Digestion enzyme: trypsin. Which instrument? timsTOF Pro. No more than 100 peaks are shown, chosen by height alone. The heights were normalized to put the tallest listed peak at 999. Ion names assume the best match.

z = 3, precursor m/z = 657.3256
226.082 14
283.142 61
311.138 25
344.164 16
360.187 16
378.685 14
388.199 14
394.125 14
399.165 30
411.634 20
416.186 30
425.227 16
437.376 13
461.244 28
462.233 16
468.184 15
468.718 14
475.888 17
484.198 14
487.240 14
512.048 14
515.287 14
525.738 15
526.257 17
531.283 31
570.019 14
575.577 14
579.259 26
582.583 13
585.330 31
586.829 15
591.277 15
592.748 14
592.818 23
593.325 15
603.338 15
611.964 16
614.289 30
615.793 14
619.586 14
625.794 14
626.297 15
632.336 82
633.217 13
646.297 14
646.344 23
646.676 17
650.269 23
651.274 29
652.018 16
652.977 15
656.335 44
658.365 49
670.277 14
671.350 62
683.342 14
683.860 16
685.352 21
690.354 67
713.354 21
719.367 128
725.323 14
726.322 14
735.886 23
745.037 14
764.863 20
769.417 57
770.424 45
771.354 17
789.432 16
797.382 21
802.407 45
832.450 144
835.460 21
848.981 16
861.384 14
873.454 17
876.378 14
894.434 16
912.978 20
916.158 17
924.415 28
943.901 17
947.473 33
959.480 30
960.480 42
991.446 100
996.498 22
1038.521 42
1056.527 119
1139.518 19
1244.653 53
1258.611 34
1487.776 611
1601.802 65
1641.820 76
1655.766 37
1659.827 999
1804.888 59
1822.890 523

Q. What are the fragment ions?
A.
531.28	y4
632.34	y5
719.37	y6
360.19	y6++
832.45	y7
947.47	y8
1244.65	y11
1487.78	y13
1659.83	y15
1822.89	y16
311.14	b2
726.32	b6
924.42	b8
626.30	b11++
735.89	y13-NH3++
1641.82	y15-H2O
1804.89	y16-H2O
283.14	a2
416.19	internal GDSR

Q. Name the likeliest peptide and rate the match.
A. FYGDSRPTVDLSTENLR
Probability: 99%

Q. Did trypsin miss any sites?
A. None present.

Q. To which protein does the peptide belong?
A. Serine protease 59, putative (A0A8C7U8R9, Oncorhynchus mykiss), residues 127 to 143 (shared; other genes: 1).

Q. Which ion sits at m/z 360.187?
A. The signal at m/z 360.187 corresponds to y6++, namely the last 6 residues (STENLR), charge 2+.